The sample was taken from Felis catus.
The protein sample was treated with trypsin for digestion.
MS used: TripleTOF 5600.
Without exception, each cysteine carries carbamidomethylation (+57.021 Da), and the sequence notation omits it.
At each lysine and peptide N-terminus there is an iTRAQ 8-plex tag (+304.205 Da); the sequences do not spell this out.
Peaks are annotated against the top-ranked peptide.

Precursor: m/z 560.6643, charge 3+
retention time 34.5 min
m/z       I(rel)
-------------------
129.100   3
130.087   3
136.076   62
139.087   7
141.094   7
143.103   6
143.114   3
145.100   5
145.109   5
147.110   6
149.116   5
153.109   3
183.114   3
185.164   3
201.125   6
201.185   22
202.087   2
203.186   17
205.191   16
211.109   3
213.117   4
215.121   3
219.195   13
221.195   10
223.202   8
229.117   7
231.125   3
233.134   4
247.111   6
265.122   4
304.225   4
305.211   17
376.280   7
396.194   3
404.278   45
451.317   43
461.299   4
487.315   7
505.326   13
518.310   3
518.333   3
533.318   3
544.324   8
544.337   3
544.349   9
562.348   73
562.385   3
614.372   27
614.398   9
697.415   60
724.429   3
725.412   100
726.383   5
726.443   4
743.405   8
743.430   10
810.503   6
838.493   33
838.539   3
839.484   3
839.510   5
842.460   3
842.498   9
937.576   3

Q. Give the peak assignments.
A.
mz,ion
451.317,y1
614.372,y2
743.430,y3
842.498,y4
404.278,b1
505.326,b2
562.348,b3
725.412,b4
838.493,b5
937.576,b6
726.383,y3-NH3
487.315,b2-H2O
544.337,b3-H2O
376.280,a1
697.415,a4
810.503,a5
211.109,int. VE-H2O
229.117,int. VE
136.076,immonium Y
305.211,cleaved tag

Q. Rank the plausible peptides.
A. VTGYIVEYK - 99%